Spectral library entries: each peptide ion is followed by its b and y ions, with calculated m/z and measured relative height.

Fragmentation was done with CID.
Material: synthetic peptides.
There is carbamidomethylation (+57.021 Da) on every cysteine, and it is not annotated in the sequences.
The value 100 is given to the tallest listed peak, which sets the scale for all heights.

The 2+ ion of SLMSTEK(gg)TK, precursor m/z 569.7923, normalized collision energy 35
m/z=201.123 intensity=20 annotation=b2+
m/z=248.160 intensity=4 annotation=y2+
m/z=332.164 intensity=9 annotation=b3+
m/z=360.698 intensity=2 annotation=y5++
m/z=404.214 intensity=3 annotation=y6++
m/z=419.196 intensity=7 annotation=b4+
m/z=446.216 intensity=2 annotation=b7++
m/z=469.734 intensity=100 annotation=y7++
m/z=490.298 intensity=16 annotation=y3+
m/z=496.740 intensity=3 annotation=b8++
m/z=520.244 intensity=6 annotation=b5+
m/z=526.276 intensity=5 annotation=y8++
m/z=619.341 intensity=23 annotation=y4+
m/z=649.286 intensity=4 annotation=b6+
m/z=720.389 intensity=32 annotation=y5+
m/z=807.421 intensity=78 annotation=y6+
m/z=891.424 intensity=7 annotation=b7+
m/z=938.461 intensity=59 annotation=y7+
m/z=992.472 intensity=10 annotation=b8+

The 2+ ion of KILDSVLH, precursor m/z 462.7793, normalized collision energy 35
m/z=156.077 intensity=51 annotation=y1+
m/z=242.186 intensity=10 annotation=b2+
m/z=269.161 intensity=15 annotation=y2+
m/z=342.190 intensity=3 annotation=y6++
m/z=355.270 intensity=7 annotation=b3+
m/z=368.229 intensity=3 annotation=y3+
m/z=385.245 intensity=1 annotation=b7++
m/z=398.732 intensity=3 annotation=y7++
m/z=455.261 intensity=61 annotation=y4+
m/z=470.297 intensity=12 annotation=b4+
m/z=557.329 intensity=1 annotation=b5+
m/z=570.288 intensity=25 annotation=y5+
m/z=656.398 intensity=10 annotation=b6+
m/z=683.372 intensity=100 annotation=y6+
m/z=769.482 intensity=63 annotation=b7+
m/z=796.456 intensity=66 annotation=y7+

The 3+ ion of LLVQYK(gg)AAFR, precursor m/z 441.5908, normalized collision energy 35
m/z=175.119 intensity=2 annotation=y1+
m/z=227.175 intensity=20 annotation=b2+
m/z=232.634 intensity=1 annotation=y4++
m/z=322.187 intensity=9 annotation=y2+
m/z=326.244 intensity=4 annotation=b3+
m/z=353.703 intensity=20 annotation=y5++
m/z=393.224 intensity=15 annotation=y3+
m/z=430.255 intensity=19 annotation=b6++
m/z=435.235 intensity=24 annotation=y6++
m/z=454.302 intensity=4 annotation=b4+
m/z=464.262 intensity=32 annotation=y4+
m/z=465.774 intensity=9 annotation=b7++
m/z=499.264 intensity=7 annotation=y7++
m/z=501.293 intensity=2 annotation=b8++
m/z=548.799 intensity=100 annotation=y8++
m/z=605.341 intensity=14 annotation=y9++
m/z=617.366 intensity=6 annotation=b5+
m/z=706.399 intensity=1 annotation=y5+
m/z=869.463 intensity=3 annotation=y6+

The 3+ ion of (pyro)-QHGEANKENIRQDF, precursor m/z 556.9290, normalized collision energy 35
m/z=166.086 intensity=1 annotation=y1+
m/z=249.098 intensity=26 annotation=b2+
m/z=253.603 intensity=1 annotation=b5++
m/z=281.113 intensity=1 annotation=y2+
m/z=306.120 intensity=6 annotation=b3+
m/z=339.682 intensity=1 annotation=y5++
m/z=396.704 intensity=1 annotation=y6++
m/z=409.172 intensity=2 annotation=y3+
m/z=435.162 intensity=12 annotation=b4+
m/z=439.194 intensity=8 annotation=b8++
m/z=461.225 intensity=2 annotation=y7++
m/z=496.215 intensity=25 annotation=b9++
m/z=506.199 intensity=9 annotation=b5+
m/z=525.272 intensity=8 annotation=y8++
m/z=565.273 intensity=11 annotation=y4+
m/z=582.294 intensity=9 annotation=y9++
m/z=617.812 intensity=29 annotation=y10++
m/z=620.242 intensity=8 annotation=b6+
m/z=630.808 intensity=3 annotation=b11++
m/z=678.357 intensity=9 annotation=y5+
m/z=682.334 intensity=6 annotation=y11++
m/z=694.837 intensity=5 annotation=b12++
m/z=710.844 intensity=100 annotation=y12++
m/z=748.337 intensity=4 annotation=b7+
m/z=752.350 intensity=24 annotation=b13++
m/z=792.400 intensity=16 annotation=y6+
m/z=921.442 intensity=9 annotation=y7+

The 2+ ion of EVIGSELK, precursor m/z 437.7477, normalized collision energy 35
m/z=147.113 intensity=8 annotation=y1+
m/z=229.118 intensity=5 annotation=b2+
m/z=260.197 intensity=7 annotation=y2+
m/z=323.692 intensity=100 annotation=y6++
m/z=342.202 intensity=2 annotation=b3+
m/z=389.239 intensity=26 annotation=y3+
m/z=476.271 intensity=8 annotation=y4+
m/z=533.293 intensity=85 annotation=y5+
m/z=615.298 intensity=4 annotation=b6+
m/z=646.377 intensity=23 annotation=y6+
m/z=728.383 intensity=16 annotation=b7+